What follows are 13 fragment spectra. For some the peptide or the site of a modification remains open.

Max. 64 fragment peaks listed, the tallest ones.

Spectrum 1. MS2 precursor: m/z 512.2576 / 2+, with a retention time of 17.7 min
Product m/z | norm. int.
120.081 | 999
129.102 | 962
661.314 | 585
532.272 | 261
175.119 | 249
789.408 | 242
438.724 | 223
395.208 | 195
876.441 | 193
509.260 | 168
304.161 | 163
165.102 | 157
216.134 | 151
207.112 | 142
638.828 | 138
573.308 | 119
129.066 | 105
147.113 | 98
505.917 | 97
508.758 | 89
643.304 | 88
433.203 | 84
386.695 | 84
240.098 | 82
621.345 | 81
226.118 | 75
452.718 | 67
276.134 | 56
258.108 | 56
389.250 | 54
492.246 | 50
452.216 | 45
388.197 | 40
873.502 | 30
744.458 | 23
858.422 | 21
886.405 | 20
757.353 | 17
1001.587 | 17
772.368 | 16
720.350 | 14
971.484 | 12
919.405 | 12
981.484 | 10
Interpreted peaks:
immonium F	120.081
y1	175.119
a2	207.112
internal SK	216.134
y2	304.161
y6-NH3(2+)	386.695
y6(2+)	395.208
y3	433.203
y7(2+)	438.724
b4	492.246
y4	532.272
b5-H2O	573.308
y5-H2O	643.304
y5	661.314
b6	720.350
y6	789.408
y7-H2O	858.422
y7	876.441
Possible peptides:
1. FSKEVEER [99%]
Theoretical neutral mass: 1022.5033 Da; Precursor error: -2.6 ppm; Explained intensity: 60%; Bonds covered: 7 of 7; Protein match: Eukaryotic translation initiation factor 4 gamma 1 (EIF4G1, Q04637); Location: 1186-1193; Termini: one end was not made by the enzyme

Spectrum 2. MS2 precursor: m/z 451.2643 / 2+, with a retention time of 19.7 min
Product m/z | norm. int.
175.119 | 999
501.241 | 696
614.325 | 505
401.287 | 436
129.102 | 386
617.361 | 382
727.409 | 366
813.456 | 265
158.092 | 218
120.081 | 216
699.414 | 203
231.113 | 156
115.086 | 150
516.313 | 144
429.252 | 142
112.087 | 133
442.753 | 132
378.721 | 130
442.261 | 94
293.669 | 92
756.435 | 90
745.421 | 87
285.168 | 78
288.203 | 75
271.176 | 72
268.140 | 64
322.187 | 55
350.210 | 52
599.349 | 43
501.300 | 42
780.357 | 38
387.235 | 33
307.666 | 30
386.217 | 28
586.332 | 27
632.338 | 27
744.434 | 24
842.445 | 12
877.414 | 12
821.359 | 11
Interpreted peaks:
immonium R-NH3	112.087
y1-NH3	158.092
y1	175.119
b3-NH3	268.140
y2-NH3	271.176
b3	285.168
y2	288.203
b6(2+)	307.666
y6-NH3(2+)	378.721
b4	386.217
y6(2+)	387.235
y3	401.287
parent-H2O(2+)	442.261
parent-NH3(2+)	442.753
b5	501.241
y4	516.313
a6	586.332
y5-H2O	599.349
b6	614.325
y5	617.361
a7	699.414
b7	727.409
y6-NH3	756.435
y7-NH3	813.456
Possible peptides:
1. AGRTDLLR [99%]
Theoretical neutral mass: 900.5141 Da; Precursor error: -0.1 ppm; Explained intensity: 78%; Bonds covered: 6 of 7; Protein match: DNA-dependent protein kinase catalytic subunit (PRKDC, P78527); Location: 2720-2727; Termini: one end was not made by the enzyme

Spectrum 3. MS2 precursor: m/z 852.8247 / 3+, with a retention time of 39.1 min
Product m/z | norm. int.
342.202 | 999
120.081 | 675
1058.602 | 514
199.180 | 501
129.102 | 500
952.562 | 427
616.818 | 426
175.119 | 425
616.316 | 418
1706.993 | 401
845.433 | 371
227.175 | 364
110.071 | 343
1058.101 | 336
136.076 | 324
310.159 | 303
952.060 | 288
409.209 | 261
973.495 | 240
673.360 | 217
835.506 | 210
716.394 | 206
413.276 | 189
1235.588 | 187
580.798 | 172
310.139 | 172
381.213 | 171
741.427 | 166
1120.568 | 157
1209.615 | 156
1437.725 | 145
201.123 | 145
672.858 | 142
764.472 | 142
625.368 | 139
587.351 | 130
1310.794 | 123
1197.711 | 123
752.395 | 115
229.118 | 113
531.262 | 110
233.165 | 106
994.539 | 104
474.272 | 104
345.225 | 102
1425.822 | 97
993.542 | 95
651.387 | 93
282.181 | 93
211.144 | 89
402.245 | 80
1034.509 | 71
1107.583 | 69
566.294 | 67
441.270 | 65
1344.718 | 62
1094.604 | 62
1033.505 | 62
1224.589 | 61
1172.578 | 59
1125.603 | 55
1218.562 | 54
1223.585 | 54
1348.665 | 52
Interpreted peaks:
y1	175.119
a2	199.180
b2	227.175
internal PAL	282.181
internal PDP	310.139
b3	342.202
y3	402.245
internal VPDP	409.209
a4	413.276
b4	441.270
y17(2+)	952.060
y17(2+) iso1	952.562
y19(2+)	1058.101
y19(2+) iso1	1058.602
y10	1197.711
y11	1310.794
y12	1425.822
y15	1706.993
Possible peptides:
1. LIDVPDPVPALDLGQQLQLKVQR selected as M+1 [90%]
Theoretical neutral mass: 2554.4483 Da; Explained intensity: 41%; Bonds covered: 10 of 22; Protein match: Homeobox protein cut-like 1 (CUX1, P39880); Location: 85-107

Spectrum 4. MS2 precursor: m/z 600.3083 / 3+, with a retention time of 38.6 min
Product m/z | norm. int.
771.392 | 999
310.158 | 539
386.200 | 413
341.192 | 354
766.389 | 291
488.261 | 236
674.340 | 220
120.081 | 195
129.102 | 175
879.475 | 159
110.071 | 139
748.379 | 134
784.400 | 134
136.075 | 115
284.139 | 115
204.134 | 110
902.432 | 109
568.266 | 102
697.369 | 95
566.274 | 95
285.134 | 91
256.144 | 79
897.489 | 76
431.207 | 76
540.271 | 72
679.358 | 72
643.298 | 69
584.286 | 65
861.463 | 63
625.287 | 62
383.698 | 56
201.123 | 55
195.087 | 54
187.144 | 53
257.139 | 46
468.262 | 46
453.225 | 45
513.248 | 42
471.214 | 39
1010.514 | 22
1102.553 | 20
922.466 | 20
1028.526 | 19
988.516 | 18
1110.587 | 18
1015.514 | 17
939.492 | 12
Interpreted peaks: no assignments
Possible peptides: no peptide assigned

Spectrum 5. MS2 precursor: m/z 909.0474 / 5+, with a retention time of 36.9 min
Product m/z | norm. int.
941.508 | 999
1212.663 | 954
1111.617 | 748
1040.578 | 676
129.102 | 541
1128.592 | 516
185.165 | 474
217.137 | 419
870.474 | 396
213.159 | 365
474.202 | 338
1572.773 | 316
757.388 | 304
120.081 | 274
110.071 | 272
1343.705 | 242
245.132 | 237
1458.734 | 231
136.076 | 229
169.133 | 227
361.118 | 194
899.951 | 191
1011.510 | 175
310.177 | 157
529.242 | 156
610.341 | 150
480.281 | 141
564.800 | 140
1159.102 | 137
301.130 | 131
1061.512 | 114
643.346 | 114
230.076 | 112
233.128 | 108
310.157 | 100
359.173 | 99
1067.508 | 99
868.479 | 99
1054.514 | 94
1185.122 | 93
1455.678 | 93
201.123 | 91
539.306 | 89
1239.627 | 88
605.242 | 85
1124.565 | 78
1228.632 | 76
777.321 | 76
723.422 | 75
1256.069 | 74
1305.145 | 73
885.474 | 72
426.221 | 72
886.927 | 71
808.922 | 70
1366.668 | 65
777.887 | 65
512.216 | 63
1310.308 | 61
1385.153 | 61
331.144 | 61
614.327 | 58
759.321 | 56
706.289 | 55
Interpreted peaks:
immonium H	110.071
immonium F	120.081
y1-H2O	129.102
immonium Y	136.076
a2	185.165
y2-NH3	201.123
b2	213.159
internal C(+57.02)GL	331.144
b4-H2O	426.221
internal YHEV	529.242
y10(2+)	564.800
b6	614.327
y8	868.479
y18(2+)	1054.514
y10	1128.592
y22(2+)	1239.627
y23(2+)	1305.145
y24(2+)	1385.153
Possible peptides:
1. VLAC(+57.02)GLNEFNKLGLNQC(+57.02)MSGIINHEAYHEVPYTTSFTLAK selected as M+1 [55%]

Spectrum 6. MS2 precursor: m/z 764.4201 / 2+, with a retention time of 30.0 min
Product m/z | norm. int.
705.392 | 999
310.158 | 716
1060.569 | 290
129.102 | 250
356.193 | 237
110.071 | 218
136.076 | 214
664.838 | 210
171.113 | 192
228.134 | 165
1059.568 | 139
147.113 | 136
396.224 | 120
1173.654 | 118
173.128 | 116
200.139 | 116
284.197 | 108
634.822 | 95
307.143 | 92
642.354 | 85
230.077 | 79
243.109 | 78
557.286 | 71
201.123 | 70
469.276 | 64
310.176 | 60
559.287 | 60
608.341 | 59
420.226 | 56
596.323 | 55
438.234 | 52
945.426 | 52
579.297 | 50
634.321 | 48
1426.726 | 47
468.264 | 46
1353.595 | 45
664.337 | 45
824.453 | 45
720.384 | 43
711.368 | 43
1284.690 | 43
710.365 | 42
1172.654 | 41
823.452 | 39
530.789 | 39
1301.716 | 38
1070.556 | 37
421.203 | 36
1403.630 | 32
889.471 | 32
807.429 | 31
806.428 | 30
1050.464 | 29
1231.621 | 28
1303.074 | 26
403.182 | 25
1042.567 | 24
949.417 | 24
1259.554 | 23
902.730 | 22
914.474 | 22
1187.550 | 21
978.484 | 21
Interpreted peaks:
y1-H2O	129.102
immonium Y	136.076
y1	147.113
a2	200.139
b2	228.134
y2	310.176
b3	356.193
internal PGLQ	396.224
y3-H2O	420.226
y3	438.234
b4	469.276
internal PGLQY	559.287
internal QLK(+226.08)	596.323
y5	608.341
y6	705.392
internal NQLK(+226.08)	710.365
b5-NH3	806.428
b5-NH3 iso1	807.429
b5	823.452
y7	1059.568
y8	1172.654
Possible peptides:
1. LNQLK(+226.08)PGLQYK [90%]
Theoretical neutral mass: 1526.8279 Da; Precursor error: -1.5 ppm; Explained intensity: 46%; Bonds covered: 8 of 10; Protein match: Interleukin enhancer-binding factor 3 (ILF3, Q12906); Location: 409-419

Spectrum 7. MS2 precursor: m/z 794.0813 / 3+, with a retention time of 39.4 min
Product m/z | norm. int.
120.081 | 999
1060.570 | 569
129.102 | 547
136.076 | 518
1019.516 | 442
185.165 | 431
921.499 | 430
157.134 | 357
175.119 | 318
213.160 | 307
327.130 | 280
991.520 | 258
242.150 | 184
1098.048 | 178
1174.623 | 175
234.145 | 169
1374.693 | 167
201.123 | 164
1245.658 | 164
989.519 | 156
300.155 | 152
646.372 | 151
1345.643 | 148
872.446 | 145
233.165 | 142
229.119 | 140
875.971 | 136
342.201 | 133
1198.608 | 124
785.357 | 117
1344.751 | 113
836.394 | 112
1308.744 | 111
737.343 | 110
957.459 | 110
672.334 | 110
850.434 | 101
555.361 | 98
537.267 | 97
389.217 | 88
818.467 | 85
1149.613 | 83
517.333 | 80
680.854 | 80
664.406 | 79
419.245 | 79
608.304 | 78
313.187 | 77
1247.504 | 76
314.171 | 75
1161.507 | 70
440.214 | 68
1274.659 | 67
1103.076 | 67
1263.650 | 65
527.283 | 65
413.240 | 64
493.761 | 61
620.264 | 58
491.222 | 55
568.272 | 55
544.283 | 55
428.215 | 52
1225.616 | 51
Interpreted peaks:
immonium F	120.081
a2	157.134
y1	175.119
b3	300.155
internal PND	327.130
internal LQF	389.217
y3	419.245
b8-NH3(2+)	428.215
internal PNDL	440.214
internal PNDLQ	568.272
y5	646.372
y11-NH3(2+)	672.334
y11(2+)	680.854
b8	872.446
y7	921.499
a9	991.520
b9	1019.516
y18(2+)	1098.048
y9	1149.613
y10	1263.650
b12	1345.643
Possible peptides:
1. ALDVTRESFPNDLQFNILMR selected as M+1 [90%]
Theoretical neutral mass: 2378.2053 Da; Explained intensity: 42%; Bonds covered: 11 of 19; Protein match: CLIP-associating protein 2 (CLASP2, O75122); Location: 760-779

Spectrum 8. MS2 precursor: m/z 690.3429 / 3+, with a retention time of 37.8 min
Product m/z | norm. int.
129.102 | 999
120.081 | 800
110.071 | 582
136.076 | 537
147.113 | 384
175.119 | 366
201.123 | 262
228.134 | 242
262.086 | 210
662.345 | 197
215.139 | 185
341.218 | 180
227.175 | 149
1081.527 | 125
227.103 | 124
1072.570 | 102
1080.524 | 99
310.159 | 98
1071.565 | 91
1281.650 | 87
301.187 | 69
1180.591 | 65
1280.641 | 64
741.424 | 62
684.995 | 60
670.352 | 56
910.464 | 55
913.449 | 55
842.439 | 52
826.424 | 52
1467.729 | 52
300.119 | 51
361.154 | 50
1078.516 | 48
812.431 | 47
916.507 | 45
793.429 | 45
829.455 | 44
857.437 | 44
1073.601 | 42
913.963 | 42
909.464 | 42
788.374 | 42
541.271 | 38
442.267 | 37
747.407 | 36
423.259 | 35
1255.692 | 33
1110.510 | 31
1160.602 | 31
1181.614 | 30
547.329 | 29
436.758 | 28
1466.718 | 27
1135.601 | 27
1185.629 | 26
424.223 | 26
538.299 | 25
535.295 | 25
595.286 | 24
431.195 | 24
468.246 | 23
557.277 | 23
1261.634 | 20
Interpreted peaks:
immonium H	110.071
y1-H2O	129.102
immonium Y	136.076
y1	147.113
b2	262.086
internal VQL	341.218
b3	361.154
y3	423.259
b6	788.374
y6	909.464
y6 iso1	910.464
y8	1080.524
y8 iso1	1081.527
y10	1280.641
y10 iso1	1281.650
y11	1466.718
y11 iso1	1467.729
Possible peptides:
1. TC(+57.02)VQLWTVGNYHWYLK selected as M+1 [99%]
Theoretical neutral mass: 2067.0037 Da; Explained intensity: 47%; Bonds covered: 8 of 15; Protein match: Elongator complex protein 1 (ELP1, O95163); Location: 318-333

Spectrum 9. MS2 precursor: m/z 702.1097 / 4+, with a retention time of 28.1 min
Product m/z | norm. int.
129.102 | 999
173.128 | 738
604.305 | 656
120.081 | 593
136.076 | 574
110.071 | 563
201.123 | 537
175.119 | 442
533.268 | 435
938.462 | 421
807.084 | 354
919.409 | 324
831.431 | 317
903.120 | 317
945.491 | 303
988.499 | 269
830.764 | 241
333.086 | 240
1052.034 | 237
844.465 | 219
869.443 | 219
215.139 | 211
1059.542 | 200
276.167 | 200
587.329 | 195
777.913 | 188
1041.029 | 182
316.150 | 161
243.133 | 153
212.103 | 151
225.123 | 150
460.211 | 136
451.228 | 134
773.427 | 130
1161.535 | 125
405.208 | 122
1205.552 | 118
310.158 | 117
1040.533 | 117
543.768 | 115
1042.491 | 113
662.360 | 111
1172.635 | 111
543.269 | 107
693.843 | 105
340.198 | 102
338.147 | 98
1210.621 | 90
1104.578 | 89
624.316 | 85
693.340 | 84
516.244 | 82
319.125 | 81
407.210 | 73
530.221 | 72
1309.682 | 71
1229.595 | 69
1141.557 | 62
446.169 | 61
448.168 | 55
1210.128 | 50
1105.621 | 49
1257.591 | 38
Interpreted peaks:
immonium H	110.071
a2	173.128
y1	175.119
b2	201.123
internal PN	212.103
internal EI-CO	215.139
internal EI-H2O	225.123
internal EI	243.133
y2	276.167
b3	316.150
internal PNK	340.198
y3	405.208
b8(2+)	407.210
y4-NH3	516.244
y4	533.268
y5	604.305
y19(3+)	807.084
y20(3+)	830.764
y7	831.431
b15(2+)	938.462
y15-NH3(2+)	988.499
y16(2+)	1040.533
y16(2+) iso1	1041.029
b17(2+)	1052.034
y9	1059.542
y17(2+)	1104.578
y10	1172.635
y19(2+)	1210.128
y19(2+) iso1	1210.621
y11	1309.682
Possible peptides:
1. VTDAPNKSEISK(+226.08)HIEVQVAQETR [50%]
2. VTDAPNK(+226.08)SEISKHIEVQVAQETR [35%]
Localization is not certain.
Protein match: C-Jun-amino-terminal kinase-interacting protein 4 (SPAG9, O60271); Location: 304-326

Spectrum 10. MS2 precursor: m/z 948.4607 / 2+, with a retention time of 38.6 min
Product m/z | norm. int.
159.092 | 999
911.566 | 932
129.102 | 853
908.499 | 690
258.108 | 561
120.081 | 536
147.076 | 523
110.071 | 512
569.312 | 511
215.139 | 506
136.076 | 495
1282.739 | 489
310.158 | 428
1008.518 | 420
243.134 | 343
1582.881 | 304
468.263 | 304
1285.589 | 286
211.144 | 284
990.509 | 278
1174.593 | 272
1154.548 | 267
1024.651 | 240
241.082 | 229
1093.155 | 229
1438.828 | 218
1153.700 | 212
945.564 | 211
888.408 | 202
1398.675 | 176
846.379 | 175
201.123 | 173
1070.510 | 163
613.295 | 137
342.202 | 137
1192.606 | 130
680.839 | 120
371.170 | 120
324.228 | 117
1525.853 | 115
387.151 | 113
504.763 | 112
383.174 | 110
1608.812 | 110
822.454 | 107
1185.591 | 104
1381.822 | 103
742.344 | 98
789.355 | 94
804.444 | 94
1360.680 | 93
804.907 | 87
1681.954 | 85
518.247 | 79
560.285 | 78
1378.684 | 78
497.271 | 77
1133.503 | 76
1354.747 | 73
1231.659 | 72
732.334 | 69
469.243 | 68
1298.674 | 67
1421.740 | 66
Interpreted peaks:
y1	147.076
immonium W	159.092
y2-H2O	258.108
internal PSW	371.170
y3-H2O	387.151
b2	468.263
b7(2+)	469.243
b8(2+)	504.763
y4	518.247
b3	569.312
internal PSWLE	613.295
b11-H2O(2+)	680.839
internal PSWLEE	742.344
b6-H2O	804.444
b6	822.454
y7	888.408
b8-H2O	990.509
b8	1008.518
b10-H2O	1174.593
b10	1192.606
b11-H2O	1360.680
b11	1378.684
Possible peptides:
1. LK(+226.08)TPGVDAPSWLEEQ [90%]
Theoretical neutral mass: 1894.9135 Da; Precursor error: -3.5 ppm; Explained intensity: 34%; Bonds covered: 8 of 14; Protein match: Arfaptin-1 (ARFIP1, P53367); Location: 359-373

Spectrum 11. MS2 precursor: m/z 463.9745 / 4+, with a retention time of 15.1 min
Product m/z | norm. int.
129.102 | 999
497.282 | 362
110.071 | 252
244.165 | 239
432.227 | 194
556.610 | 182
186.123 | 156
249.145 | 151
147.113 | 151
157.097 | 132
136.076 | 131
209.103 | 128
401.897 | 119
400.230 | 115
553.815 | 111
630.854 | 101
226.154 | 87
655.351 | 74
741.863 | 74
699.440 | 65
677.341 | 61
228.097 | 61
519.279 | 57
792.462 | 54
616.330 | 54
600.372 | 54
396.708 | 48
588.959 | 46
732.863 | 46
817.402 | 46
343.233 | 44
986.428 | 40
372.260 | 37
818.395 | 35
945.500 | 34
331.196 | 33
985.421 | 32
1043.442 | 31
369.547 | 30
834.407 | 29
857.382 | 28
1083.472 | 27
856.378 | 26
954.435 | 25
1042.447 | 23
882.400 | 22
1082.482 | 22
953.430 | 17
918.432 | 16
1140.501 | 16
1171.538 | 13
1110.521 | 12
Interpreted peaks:
immonium H	110.071
y1-H2O	129.102
y1	147.113
y3-H2O(2+)	157.097
y2-H2O	226.154
y2	244.165
y3	331.196
y16(3+)	556.610
y6	616.330
y13(2+)	677.341
y14-H2O(2+)	732.863
y14(2+)	741.863
y8	817.402
y16(2+)	834.407
y9	945.500
Possible peptides:
1. ANGQEN(+0.98)GHVKSNGDLSPK [90%]
Theoretical neutral mass: 1851.8711 Da; Precursor error: -1.2 ppm; Explained intensity: 49%; Bonds covered: 9 of 17; Protein match: MARCKS-related protein (MARCKSL1, P49006); Location: 26-43

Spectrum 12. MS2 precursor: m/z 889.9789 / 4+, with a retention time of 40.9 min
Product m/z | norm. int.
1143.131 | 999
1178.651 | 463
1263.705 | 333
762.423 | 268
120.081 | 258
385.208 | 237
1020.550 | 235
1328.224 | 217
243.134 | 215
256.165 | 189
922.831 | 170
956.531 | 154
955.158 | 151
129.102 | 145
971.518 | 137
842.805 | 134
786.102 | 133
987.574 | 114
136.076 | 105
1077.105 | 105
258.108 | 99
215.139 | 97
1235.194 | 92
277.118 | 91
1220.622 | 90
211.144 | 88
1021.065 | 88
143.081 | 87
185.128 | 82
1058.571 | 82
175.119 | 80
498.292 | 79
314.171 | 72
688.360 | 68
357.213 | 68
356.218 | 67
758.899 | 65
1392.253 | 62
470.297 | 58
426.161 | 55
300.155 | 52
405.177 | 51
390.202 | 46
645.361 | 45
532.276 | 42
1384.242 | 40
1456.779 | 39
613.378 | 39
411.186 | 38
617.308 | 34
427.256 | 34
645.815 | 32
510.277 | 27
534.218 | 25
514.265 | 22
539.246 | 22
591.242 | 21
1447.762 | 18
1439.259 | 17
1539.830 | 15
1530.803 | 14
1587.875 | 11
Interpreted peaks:
immonium F	120.081
immonium Y	136.076
y1	175.119
b5	510.277
b11(2+)	617.308
b12(2+)	645.815
b14(2+)	758.899
y18(2+)	1077.105
y13	1587.875
Possible peptides:
1. AGRPQFDKFGEGIIITTHDKLSHYLTLLTQR selected as M+1 [60%]

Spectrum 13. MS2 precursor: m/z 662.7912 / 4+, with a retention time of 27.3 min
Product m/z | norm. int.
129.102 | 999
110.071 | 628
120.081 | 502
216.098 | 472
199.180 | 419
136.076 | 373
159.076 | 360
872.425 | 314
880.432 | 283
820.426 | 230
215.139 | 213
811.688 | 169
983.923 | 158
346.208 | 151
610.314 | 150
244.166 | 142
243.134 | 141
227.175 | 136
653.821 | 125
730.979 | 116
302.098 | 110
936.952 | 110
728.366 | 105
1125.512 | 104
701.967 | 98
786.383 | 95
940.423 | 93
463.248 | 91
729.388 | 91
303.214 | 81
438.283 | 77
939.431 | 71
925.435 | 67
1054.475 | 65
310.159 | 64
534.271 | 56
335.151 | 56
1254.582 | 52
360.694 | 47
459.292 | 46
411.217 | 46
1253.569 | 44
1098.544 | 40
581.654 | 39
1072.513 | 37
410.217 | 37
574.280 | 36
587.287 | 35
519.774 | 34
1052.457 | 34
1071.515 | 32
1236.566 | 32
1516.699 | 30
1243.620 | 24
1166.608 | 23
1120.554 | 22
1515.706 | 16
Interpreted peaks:
immonium H	110.071
immonium F	120.081
b2	216.098
y2	335.151
y3	463.248
y4	610.314
y6	925.435
y7	1054.475
y8	1125.512
y9-NH3	1236.566
y9	1253.569
y9 iso1	1254.582
Possible peptides:
1. SQLESHSDQNMHQAEEWFKC(+57.02)R selected as M+1 [85%]
Theoretical neutral mass: 2646.1340 Da; Explained intensity: 28%; Bonds covered: 8 of 20; Protein match: Neurofilament medium polypeptide (NEFM, P07197); Location: 275-295

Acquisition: The sample comes from Homo sapiens. Protein digestion was performed with trypsin. Fragmentation method: HCD.